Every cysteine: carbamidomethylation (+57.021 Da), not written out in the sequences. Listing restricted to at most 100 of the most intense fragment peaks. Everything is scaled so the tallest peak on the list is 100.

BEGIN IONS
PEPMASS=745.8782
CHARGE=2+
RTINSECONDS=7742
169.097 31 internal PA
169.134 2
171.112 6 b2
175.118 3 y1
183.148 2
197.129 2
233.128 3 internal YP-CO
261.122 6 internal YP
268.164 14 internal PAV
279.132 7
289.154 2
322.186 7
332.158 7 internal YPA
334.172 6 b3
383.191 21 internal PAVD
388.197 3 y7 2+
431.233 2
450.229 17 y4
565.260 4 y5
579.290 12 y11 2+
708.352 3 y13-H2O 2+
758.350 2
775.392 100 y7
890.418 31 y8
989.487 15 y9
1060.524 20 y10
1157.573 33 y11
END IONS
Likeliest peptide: GIYPAVDPLDSTSR
Confidence in the match: 99%
Mods: none
Chemical formula: C65H103N17O23
Monoisotopic mass: 1489.7413 Da
Cleavages seen: 9 of 13
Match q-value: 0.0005
Neutral mass: 1489.742 Da
Order taken from the database: G1-I2, P8-L9, S11-S13

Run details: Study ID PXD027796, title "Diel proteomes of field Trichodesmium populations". Sample conditions: organism: Trichodesmium; material: colonies of mixed morphology; setting: open ocean surface, subtropical Atlantic; extract: SDS protein extract, tryptic digest. The digesting enzyme was trypsin. The spectra were recorded on Q Exactive HF.